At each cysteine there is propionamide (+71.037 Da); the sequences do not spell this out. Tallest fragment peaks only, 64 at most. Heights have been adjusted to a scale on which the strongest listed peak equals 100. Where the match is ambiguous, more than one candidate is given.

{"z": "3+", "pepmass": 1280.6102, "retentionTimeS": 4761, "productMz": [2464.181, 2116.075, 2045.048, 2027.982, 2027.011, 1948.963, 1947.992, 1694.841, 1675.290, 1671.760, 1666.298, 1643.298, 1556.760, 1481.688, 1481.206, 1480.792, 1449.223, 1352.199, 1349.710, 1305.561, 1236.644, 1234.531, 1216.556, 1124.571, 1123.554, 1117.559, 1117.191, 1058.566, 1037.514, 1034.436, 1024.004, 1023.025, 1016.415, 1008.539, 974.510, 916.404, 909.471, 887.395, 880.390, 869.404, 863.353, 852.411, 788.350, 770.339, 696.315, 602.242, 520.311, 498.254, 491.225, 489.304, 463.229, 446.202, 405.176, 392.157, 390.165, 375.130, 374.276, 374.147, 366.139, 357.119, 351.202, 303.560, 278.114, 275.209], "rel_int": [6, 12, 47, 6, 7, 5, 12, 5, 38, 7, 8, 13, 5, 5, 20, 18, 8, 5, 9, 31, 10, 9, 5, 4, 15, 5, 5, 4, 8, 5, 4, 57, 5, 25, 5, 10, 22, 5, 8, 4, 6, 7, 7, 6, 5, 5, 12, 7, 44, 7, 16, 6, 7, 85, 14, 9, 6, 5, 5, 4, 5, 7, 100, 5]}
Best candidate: NYNVPYEPDSVVM[Oxidation]AEAPPGVETDLIDVGFTDDVKK, 90%
PTMs: oxidation on M13
Calculated monoisotopic mass: 3838.8135 Da
Bonds covered: 16 of 34
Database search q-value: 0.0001
Organism: Bos taurus
Measured neutral mass: 3838.809 Da
Assigned peaks: 275.209 y(2) +KK, 374.276 y(3) +V, 489.304 y(4) +D, 909.471 y(8), 1008.539 y(9) +V, 1123.554 y(10) +D, 1236.644 y(11) +I, 1349.710 y(12) +L, 1694.841 y(15) +ETD, 1947.992 y(18) +PGV, 974.510 y(18) 2+, 2045.048 y(19) +P, 1023.025 y(19) 2+, 2116.075 y(20) +A, 1675.290 y(31) 2+, 278.114 b(2) +NY, 392.157 b(3) +N, 491.225 b(4) +V, 880.390 b(7) +PYE, 2027.011 y(19)-H2O, 1643.298 y(31)-CH4SO 2+, 1666.298 y(31)-H2O 2+, 374.147 b(3)-H2O, 375.130 b(3)-NH3, 863.353 b(7)-NH3, 463.229 a(4), 351.202 internal PPGV, 390.165 internal PYE, 498.254 internal PDSVV, 602.242 internal PYEPD

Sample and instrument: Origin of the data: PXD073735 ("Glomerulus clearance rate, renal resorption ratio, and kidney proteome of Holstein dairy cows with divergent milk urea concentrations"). Sample from Bos taurus. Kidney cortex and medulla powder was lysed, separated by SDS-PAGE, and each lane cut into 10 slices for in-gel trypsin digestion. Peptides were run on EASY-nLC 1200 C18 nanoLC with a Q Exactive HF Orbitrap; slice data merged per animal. Experimental condition: strain: German Holstein; material: kidney cortex and medulla; medium: total mixed ration, 15% crude protein. Protein cleavage by trypsin. MS/MS acquired on Q Exactive HF.